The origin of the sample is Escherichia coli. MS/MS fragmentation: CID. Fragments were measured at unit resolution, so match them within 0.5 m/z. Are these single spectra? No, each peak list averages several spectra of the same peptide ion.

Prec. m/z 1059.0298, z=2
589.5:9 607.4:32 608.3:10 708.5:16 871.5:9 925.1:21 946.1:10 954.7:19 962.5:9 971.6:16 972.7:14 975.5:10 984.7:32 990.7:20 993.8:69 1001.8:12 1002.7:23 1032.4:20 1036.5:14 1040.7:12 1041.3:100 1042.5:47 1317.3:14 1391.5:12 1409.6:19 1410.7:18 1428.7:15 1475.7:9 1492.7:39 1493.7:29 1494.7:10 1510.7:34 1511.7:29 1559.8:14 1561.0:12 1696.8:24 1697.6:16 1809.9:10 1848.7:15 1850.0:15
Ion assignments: y5 607.4, y6 708.5, y7 871.5, y14 1559.8, y15 1696.8, y16 1809.9, y18^2+ 990.7, b13 1409.6, b14 1510.7, b17 1848.7, b17^2+ 925.1, b18^2+ 993.8, y5-H2O 589.5, y13-NH3 1428.7, y17-H2O^2+ 946.1, b14-H2O 1492.7, y5 isotope 608.3, b13 isotope 1410.7, b14 isotope 1511.7, y14 isotope 1561.0
Best candidate: HAVIHNQSNGSTYTPLQHI - 0.99
Calculated monoisotopic mass: 2116.0450 Da
Organism: Escherichia coli
Residues the ladder does not order: A2-V3, N6-T12, P15-Q17